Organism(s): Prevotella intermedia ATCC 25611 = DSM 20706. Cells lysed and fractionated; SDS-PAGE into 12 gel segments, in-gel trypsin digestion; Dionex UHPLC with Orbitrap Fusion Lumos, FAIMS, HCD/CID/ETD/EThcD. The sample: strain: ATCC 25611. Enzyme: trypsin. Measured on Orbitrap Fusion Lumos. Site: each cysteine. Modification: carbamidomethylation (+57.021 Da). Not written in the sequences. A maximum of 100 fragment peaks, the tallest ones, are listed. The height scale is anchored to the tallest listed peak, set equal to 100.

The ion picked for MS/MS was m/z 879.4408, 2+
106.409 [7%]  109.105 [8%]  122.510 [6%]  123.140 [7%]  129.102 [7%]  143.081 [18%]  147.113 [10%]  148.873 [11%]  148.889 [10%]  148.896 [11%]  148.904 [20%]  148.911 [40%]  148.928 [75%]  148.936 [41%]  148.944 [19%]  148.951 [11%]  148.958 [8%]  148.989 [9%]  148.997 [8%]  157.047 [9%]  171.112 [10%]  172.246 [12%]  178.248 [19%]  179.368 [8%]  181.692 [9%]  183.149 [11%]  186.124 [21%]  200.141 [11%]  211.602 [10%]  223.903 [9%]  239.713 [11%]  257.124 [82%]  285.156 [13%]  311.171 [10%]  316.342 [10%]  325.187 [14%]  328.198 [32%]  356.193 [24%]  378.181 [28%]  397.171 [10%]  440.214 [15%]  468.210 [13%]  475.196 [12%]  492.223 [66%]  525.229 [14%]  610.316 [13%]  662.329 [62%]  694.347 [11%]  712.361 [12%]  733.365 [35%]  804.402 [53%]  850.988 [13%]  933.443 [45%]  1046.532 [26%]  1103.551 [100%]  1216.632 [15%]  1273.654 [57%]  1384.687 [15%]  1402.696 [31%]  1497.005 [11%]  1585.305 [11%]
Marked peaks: 147.113: y1 +K, 378.181: y3 +CA, 492.223: y4 +N, 662.329: y6 +GI, 733.365: y7 +A, 804.402: y8 +A, 933.443: y9 +E, 1046.532: y10 +L, 1103.551: y11 +G, 1216.632: y12 +L, 1273.654: y13 +G, 1402.696: y14 +E, 143.081: b2 +AA, 257.124: b3 +N, 356.193: b4 +V, 712.361: b8, 129.102: y1-H2O, 200.141: y2-H2O, 475.196: y4-NH3, 1384.687: y14-H2O, 468.210: b5-NH3, 525.229: b6-NH3, 694.347: b8-H2O, 328.198: a4, 171.112: internal-GL, 285.156: internal-ANV
Peptide: AANVEGLGLEAAGINCAK (high, 99%)
Theoretical neutral mass: 1756.8778 Da
Mass error: -6.1 ppm
Backbone bonds with an ion: 14 of 17
Residues whose order the peaks leave open: G13-I14, C16-A17